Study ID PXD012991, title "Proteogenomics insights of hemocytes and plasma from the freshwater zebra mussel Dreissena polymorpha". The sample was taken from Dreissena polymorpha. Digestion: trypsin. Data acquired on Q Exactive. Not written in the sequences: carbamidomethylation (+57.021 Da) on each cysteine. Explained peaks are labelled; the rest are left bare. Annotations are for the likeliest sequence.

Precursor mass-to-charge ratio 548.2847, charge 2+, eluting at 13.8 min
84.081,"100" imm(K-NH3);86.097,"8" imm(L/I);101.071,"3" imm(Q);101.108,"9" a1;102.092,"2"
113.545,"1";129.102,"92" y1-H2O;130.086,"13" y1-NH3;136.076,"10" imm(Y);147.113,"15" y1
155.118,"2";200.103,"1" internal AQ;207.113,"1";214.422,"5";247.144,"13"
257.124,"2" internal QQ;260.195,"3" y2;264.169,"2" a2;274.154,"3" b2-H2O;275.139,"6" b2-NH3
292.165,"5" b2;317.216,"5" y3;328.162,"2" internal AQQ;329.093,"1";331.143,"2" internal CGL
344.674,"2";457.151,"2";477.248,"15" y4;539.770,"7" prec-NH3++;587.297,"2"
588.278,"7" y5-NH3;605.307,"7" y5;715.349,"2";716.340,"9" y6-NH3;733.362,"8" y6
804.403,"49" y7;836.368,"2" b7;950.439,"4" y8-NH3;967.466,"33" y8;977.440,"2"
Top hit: KYAQQCGLK (confidence 99%)
Modifications: only the fixed ones
Elemental formula: C47H78N14O14S
Precursor error: +0.5 ppm
Intensity explained: 92%
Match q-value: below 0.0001
From protein: Uncharacterized protein (DPMN_037776, A0A9D4RML7)
Protein positions: 63-71
Species: Dreissena polymorpha
Measured neutral mass: 1094.555 Da
Order not fixed by the main ion series: none